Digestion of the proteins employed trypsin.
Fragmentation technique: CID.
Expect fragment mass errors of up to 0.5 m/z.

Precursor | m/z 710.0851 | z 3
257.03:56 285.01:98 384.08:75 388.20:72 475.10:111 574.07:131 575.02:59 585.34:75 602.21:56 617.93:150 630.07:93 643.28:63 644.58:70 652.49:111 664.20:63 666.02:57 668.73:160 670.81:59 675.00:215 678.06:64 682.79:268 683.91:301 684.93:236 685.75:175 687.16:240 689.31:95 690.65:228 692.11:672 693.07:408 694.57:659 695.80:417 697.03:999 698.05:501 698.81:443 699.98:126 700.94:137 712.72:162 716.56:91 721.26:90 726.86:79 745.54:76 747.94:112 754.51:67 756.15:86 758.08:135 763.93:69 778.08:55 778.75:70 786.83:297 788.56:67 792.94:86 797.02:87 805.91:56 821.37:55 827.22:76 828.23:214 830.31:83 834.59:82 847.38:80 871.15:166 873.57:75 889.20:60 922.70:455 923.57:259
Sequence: [Carbamidomethyl]-NIVFSPLSISAALALVSLGAK (confidence 70%)
Fragment matches:
b6-H2O 697.03
b6-H2O 13C 698.05
y19^2+ 922.70
y7 687.16
b7 828.23
y9 or b17^2+ 871.15
b5 617.93
y8 758.08
y6 574.07
y5 475.10
b2 285.01
b14^2+ 721.26
y16^2+ 756.15
b16^2+ 827.22
b3 384.08
y6 13C 575.02